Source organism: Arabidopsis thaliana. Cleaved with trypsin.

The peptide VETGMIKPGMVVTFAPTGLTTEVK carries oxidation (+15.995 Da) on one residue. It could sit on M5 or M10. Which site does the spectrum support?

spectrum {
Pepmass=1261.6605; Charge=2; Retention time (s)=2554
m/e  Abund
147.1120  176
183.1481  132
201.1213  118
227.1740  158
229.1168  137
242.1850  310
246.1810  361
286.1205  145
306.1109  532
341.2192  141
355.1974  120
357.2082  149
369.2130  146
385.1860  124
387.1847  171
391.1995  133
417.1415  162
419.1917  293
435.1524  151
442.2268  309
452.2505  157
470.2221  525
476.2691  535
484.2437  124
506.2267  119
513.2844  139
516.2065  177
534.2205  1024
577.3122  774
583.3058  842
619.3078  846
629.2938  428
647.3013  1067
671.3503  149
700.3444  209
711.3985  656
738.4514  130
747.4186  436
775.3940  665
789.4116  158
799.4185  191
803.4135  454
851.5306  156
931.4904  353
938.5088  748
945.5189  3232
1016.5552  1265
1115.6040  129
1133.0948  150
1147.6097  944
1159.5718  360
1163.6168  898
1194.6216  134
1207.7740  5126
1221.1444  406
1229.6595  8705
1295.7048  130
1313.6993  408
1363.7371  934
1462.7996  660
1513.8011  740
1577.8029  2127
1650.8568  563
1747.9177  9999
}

The site of modification is M5; the peptide is VETGM[+15.9949]IKPGMVVTFAPTGLTTEVK. M5 accounts for b5 at 534.2205, b6 at 647.3013 and y17 at 1747.9177, which M10 cannot do.

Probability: 0.99
Matched peaks:
ion	m/z
y1	147.11
a2	201.12
b2	229.12
IK internal	242.19
y2	246.18
PGM internal	286.12
TGM[+15.9949] internal	306.11
y3-H2O	357.21
PTGL internal	369.21
PGMV internal	385.19
b4	387.18
TGM[+15.9949]I internal	419.19
ETGM[+15.9949] internal	435.15
b5-CH4SO	470.22
y4	476.27
a5	506.23
b5-H2O	516.21
b5	534.22
y5	577.31
b6-CH4SO	583.31
a6	619.31
b6-H2O	629.29
b6	647.30
b13-H2O^2	671.35
b7-CH4SO	711.40
y7	747.42
b7	775.39
b15^2	789.41
y18^2	938.51
y9	945.52
y10	1016.56
y22-CH4SO^2	1115.60
y22^2	1147.61
b11	1159.57
y11	1163.62
precursor-CH4SO^2	1229.66
y13	1363.74
y14	1462.80
b15-CH4SO	1513.80
b15	1577.80
y16	1650.86
y17	1747.92